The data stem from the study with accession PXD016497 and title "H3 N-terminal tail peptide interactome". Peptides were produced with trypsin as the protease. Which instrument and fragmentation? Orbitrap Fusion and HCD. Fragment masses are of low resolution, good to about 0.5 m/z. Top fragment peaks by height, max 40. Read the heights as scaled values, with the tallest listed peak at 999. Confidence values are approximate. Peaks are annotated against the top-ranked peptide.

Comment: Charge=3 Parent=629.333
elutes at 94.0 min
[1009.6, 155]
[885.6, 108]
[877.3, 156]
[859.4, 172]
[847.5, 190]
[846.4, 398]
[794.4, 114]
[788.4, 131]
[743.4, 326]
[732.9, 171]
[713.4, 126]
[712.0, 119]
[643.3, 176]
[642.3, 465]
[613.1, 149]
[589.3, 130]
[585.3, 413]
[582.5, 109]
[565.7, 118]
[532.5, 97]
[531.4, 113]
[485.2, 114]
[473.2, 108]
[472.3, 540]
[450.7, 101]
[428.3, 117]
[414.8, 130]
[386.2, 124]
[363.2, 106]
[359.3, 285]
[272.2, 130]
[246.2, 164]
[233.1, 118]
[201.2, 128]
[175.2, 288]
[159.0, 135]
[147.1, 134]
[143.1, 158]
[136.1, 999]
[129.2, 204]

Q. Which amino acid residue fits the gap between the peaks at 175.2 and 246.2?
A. Gap: 71.0 | Match: alanine (A) | Residue mass: 71.0

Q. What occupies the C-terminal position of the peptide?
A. Arginine (R)

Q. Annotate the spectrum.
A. a2 (129.2), Y immonium (136.1), y1 (175.2), y2 (246.2), y3 (359.3), y4 (472.3), y4 13C (473.2), b5 (485.2), y5 (585.3), y6 (642.3), y6 13C (643.3), y7 (743.4), b8-H2O (788.4), y8 (846.4), y8 13C (847.5), b9-H2O (859.4), b9 (877.3), y9 (1009.6)

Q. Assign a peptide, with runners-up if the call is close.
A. VGLTNYASAYCTGLLLAR
Posterior probability: 99%
Runners-up: none close

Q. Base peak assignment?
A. At m/z 136.1: Y immonium, corresponding to the immonium ion of tyrosine.

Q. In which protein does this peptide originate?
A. Large ribosomal subunit protein uL18 (rpl5.S, Q8AVX2), residues 90 to 107; the same sequence is also encoded elsewhere (other genes: 1).

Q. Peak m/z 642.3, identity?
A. That peak, m/z 642.3, is y6: the last 6 residues (GLLLAR), charge 1+.